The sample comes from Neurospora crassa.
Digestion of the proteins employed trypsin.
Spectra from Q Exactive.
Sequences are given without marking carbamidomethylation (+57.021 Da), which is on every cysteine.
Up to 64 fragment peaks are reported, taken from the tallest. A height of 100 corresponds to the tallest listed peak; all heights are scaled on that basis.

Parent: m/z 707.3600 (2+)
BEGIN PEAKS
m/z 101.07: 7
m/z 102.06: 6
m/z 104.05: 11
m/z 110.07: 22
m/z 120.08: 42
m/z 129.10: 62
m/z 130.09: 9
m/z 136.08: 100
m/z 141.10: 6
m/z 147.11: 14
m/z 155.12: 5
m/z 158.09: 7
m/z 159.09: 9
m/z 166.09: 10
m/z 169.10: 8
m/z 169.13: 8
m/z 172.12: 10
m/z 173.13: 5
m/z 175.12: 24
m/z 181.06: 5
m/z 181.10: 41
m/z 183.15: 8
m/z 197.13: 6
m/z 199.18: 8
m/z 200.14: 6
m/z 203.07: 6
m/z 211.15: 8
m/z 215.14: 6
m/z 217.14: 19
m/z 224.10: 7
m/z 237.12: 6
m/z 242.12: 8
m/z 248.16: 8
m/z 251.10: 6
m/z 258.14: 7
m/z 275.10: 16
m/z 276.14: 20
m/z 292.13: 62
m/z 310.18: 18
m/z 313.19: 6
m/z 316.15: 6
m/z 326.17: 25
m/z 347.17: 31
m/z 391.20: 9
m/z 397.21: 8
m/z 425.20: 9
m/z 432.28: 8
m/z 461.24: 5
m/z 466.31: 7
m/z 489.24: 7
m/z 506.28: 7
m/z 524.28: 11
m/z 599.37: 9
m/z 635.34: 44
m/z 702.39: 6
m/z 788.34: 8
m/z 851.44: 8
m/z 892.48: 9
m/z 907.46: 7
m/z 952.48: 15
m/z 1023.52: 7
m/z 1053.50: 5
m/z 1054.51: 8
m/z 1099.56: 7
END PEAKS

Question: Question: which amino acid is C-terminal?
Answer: K (lysine).

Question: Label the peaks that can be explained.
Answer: y1 at 147.11; y2 at 310.18; y3 at 425.20; y5 at 635.34; y8 at 892.48; y9 at 1023.52; b2 at 292.13; b3 at 391.20; y1-H2O at 129.10; y1-NH3 at 130.09; b2-NH3 at 275.10; SVA internal at 258.14; PLD internal at 326.17; APLD internal at 397.21; PLDY internal at 489.24; Imm-Q at 101.07; Imm-M at 104.05; Imm-Y at 136.08

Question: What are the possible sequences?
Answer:
1) YQVMSVAPLDYK (99%)